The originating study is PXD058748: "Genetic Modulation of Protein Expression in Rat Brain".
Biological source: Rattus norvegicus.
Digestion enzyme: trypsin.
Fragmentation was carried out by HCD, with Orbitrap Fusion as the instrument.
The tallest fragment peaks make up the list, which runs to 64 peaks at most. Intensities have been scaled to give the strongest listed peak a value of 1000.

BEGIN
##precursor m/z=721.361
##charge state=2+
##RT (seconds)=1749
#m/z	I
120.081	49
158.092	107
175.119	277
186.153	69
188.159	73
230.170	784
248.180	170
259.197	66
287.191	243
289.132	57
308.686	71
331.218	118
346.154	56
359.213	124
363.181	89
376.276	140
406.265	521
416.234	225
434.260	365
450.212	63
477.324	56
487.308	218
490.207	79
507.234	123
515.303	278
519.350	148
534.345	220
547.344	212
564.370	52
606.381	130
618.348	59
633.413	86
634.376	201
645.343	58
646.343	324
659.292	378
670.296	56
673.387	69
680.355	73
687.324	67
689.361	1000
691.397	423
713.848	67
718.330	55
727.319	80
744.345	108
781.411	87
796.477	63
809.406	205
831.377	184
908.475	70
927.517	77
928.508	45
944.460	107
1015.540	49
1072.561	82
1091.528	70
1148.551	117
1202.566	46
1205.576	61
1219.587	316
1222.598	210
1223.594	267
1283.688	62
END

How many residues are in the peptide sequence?
Residues: 12.

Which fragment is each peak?
175.119 y(1) +R; 363.181 y(3) +GM; 450.212 y(4) +S; 507.234 y(5) +G; 287.191 b(1) +[TMT6plex]-G; 434.260 b(2) +F; 547.344 b(3) +L; 634.376 b(4) +S; 691.397 b(5) +G; 158.092 y(1)-NH3; 289.132 y(2)-NH3; 346.154 y(3)-NH3; 490.207 y(5)-NH3; 687.324 y(7)-CH4SO; 744.345 y(8)-CH4SO; 831.377 y(9)-CH4SO; 944.460 y(10)-CH4SO; 1091.528 y(11)-CH4SO; 673.387 b(5)-H2O; 928.508 b(8)-CH4SO; 1015.540 b(9)-CH4SO; 1072.561 b(10)-CH4SO; 259.197 a(1); 406.265 a(2); 519.350 a(3); 606.381 a(4); 689.361 precursor-CH4SO^2; 120.081 imm. F; 230.170 intact tag

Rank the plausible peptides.
[TMT6plex]-GFLSGPM[Oxidation]GSGMR, firm
Apparently also in the isolation window: [TMT6plex]-EGVMYVGTK[TMT6plex]/2 at m/z 721.41, with 376.276 y(1); 416.234 b(2); 477.324 y(2); 515.303 b(3); 534.345 y(3); 633.413 y(4); 646.343 b(4); 796.477 y(5); 809.406 b(5); 908.475 b(6); 927.517 y(6)